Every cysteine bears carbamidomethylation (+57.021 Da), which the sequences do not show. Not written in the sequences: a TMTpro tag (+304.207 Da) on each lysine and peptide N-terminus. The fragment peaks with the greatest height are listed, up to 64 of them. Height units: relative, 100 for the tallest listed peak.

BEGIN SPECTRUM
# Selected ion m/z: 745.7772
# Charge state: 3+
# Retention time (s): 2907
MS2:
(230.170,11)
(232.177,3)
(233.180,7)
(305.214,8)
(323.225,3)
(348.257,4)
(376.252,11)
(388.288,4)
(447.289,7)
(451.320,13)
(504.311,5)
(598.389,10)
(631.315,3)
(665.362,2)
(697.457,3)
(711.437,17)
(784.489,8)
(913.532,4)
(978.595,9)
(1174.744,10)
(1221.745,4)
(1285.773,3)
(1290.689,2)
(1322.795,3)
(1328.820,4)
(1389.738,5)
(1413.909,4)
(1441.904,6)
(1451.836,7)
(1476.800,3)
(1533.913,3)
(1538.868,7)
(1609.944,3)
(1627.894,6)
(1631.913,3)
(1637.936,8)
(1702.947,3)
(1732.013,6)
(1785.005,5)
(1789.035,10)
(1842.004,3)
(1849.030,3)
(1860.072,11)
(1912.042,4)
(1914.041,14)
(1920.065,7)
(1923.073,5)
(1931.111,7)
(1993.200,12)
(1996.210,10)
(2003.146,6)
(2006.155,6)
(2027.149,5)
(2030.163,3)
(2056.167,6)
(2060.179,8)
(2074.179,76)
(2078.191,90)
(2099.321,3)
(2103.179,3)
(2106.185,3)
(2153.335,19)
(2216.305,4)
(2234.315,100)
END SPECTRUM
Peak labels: 451.320 (y1 +K), 598.389 (y2 +F), 697.457 (y3 +V), 784.489 (y4 +S), 913.532 (y5 +E), 1533.913 (y8 +SKT), 1732.013 (y10 +PT), 1789.035 (y11 +G), 1860.072 (y12 +A), 376.252 (b1 +A), 447.289 (b2 +A), 504.311 (b3 +G), 1221.745 (b7), 1322.795 (b8 +T), 1451.836 (b9 +E), 1538.868 (b10 +S), 1637.936 (b11 +V), 1785.005 (b12 +F), 348.257 (a1), 1609.944 (a11), 305.214 (tag ion)
Proposed sequence: AAGPTSKTESVFK
Match confidence: 99%
Alternatives: none
Modifications: only the fixed ones
Chemical formula: C82[13C]21H170N18[15N]6O29
Intensity explained: 22%
Bond coverage: 10 of 12
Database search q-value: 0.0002
Measured neutral mass: 2234.310 Da

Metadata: The sample was taken from Rattus norvegicus. Conditions of this sample: material: hippocampus; time: aged (70 weeks old at start); tmt mix: ethanol gavage and water gavage rats; fraction: 12. Digestion was done with trypsin. The spectra were recorded on Q Exactive HF.